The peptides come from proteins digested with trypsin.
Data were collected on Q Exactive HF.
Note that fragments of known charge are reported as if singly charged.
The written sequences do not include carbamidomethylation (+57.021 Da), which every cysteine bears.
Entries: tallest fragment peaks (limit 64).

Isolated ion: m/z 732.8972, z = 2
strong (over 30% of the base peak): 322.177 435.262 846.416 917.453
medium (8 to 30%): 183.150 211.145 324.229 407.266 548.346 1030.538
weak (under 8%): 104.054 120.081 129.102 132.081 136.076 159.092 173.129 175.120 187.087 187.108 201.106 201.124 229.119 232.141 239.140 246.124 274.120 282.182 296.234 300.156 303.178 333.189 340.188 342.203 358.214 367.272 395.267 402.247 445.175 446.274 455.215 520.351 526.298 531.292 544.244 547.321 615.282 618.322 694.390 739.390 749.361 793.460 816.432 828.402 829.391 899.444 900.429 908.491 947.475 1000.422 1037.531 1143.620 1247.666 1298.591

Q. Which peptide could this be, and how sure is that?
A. [-17.0265]-QLPLLAPMSEVAGR
Reliability: very strong, 99%

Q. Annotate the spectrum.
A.
y8+ 846.416
y9+ 917.453
b3+ 322.177
b4+ 435.262
a4+ 407.266
internal LP-CO 183.150
y10+ 1030.538
internal LP 211.145
b5+ 548.346
internal LPL 324.229
y1+ 175.120
y4+ 402.247
internal PLLA 395.267
y6+ 618.322
a5+ 520.351
y7+ 749.361
y8-NH3+ 829.391
y2+ 232.141
y11+ 1143.620
imm. M 104.054
y3+ 303.178
internal PMSE 445.175
internal EVA 300.156
internal EV-CO 201.124
internal EV 229.119
internal PMSEV 544.244
internal LAP 282.182
y9-H2O+ 899.444
internal PMSEVA 615.282
y5+ 531.292
y9-NH3+ 900.429
y8-H2O+ 828.402

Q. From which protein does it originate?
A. Alanine dehydrogenase (ald2, A0ABY3Z976), residues 126 to 139.

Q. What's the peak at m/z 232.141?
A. m/z 232.141 is identified as y2+, representing the last 2 residues (GR), charge 1+.

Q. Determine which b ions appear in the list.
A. b3, b4 and b5.